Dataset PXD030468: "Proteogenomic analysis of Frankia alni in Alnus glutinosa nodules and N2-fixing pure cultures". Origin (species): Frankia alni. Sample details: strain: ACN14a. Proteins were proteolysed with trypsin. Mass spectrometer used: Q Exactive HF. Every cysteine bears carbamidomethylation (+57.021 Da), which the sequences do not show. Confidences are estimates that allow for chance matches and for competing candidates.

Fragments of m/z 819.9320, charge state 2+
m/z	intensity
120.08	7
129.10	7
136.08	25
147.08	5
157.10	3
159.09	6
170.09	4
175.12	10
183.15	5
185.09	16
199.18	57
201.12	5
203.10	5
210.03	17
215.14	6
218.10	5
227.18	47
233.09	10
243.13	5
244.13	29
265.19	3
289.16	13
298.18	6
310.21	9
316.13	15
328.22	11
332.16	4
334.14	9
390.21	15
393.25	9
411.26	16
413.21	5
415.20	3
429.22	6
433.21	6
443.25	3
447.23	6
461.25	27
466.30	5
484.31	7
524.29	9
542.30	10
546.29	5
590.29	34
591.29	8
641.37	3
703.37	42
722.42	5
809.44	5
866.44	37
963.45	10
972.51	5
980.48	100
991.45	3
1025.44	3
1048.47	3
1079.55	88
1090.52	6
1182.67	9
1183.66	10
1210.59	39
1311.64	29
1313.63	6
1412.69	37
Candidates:
* LLTTMVNYLEATGGR, probability 0.99
Molecular formula: C71H119N19O23S
Monoisotopic mass: 1637.8447 Da
Precursor error: +2.9 ppm
Backbone bonds with an ion: 12 of 14
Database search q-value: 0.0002
Protein: 3-ketoacyl-CoA thiolase (Thiolase I, acetyl-CoA transferase) (fadA, Q0RG14)
Protein positions: 362-376
Species: Frankia alni
Neutral mass: 1637.849 Da
Fragment ions:
y1: 175.12
y3: 289.16
y4: 390.21
y5: 461.25
y6: 590.29
y7: 703.37
y8: 866.44
y9: 980.48
y10: 1079.55
y11: 1210.59
y12: 1311.64
y13: 1412.69
b2: 227.18
b3: 328.22
y9-NH3: 963.45
b3-H2O: 310.21
b4-H2O: 411.26
b5-H2O: 542.30
b6-H2O: 641.37
a2: 199.18
TT-H2O internal: 185.09
TT internal: 203.10
LT internal: 215.14
TM internal: 233.09
LE internal: 243.13
TTM-H2O internal: 316.13
TMV internal: 332.16
TTM internal: 334.14
TTMV internal: 433.21
LTTM internal: 447.23
imm. Y: 136.08